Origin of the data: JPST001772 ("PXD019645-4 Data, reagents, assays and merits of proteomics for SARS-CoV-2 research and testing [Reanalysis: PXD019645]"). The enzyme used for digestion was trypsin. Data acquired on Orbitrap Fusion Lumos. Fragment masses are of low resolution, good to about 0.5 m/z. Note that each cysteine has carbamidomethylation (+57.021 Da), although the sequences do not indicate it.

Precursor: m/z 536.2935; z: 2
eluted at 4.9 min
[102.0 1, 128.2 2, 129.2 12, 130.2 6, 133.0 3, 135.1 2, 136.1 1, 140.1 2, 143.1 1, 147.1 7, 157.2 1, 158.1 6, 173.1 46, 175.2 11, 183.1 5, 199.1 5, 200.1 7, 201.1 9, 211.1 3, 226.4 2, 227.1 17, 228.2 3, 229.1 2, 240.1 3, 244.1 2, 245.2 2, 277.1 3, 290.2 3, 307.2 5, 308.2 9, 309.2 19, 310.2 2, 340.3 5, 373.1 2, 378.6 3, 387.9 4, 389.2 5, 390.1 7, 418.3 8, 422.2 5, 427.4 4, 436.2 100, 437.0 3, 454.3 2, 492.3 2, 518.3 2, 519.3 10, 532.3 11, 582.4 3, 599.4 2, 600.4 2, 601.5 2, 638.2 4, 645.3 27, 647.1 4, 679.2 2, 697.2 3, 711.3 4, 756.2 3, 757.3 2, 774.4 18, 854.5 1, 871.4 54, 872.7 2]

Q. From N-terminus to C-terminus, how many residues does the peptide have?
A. 9 residues.

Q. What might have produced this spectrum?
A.
1. SLPEINKDR | 99%

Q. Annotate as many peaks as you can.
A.
y1-NH3: 158.1
a2: 173.1
y1: 175.2
b2-H2O: 183.1
b2: 201.1
y2: 290.2
y3: 418.3
y7 2+: 436.2
y4: 532.3
y5: 645.3
y6: 774.4
y7: 871.4

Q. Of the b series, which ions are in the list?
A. b2.

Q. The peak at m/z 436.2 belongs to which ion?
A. That's y7 2+ at m/z 436.2, in other words the last 7 residues (PEINKDR), charge 2+.

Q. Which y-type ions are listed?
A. y1, y2, y3, y4, y5, y6 and y7.